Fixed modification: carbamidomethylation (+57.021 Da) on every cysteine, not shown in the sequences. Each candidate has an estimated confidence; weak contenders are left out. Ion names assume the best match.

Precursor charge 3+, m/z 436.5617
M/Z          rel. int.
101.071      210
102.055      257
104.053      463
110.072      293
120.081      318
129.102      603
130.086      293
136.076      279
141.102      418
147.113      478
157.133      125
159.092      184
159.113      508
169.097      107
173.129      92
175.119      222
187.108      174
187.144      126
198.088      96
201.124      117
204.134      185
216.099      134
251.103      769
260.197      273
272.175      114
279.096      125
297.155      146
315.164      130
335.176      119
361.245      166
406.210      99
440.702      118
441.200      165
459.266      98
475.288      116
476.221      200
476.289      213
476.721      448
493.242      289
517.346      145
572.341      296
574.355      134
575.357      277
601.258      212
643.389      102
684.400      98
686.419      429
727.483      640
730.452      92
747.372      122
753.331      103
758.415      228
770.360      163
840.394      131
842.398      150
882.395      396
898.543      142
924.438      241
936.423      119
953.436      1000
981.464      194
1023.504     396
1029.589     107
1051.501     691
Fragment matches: y1 at 147.113; y2 at 204.134; y3 at 335.176; y4 at 406.210; y5 at 493.242; y7 at 753.331; b6 at 684.400; y1-H2O at 129.102; y1-NH3 at 130.086; y2-NH3 at 187.108; y5-NH3 at 476.221; E immonium at 102.055; M immonium at 104.053
First choice: KAILEEMSAMGK
Est. probability: 99%
Mods: none; Elemental formula: C55H98N14O18S2; Calculated mass: 1306.6625 Da; Precursor mass error: +0.6 ppm; Explained intensity: 21%; Protein match: Long-chain-fatty-acid--CoA ligase (NEMVEDRAFT_v1g239941, A7RQC0); Residues: 589-600; Organism: Nematostella vectensis; Observed mass: 1306.663 Da; Stretches of unproven order: K1-E5

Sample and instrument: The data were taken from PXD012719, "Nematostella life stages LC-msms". Source species: Nematostella vectensis. Protease: trypsin. Acquisition was done on Q Exactive. These are deconvoluted peaks, so an ion of higher charge, the precursor included, can appear at its 1+ m/z.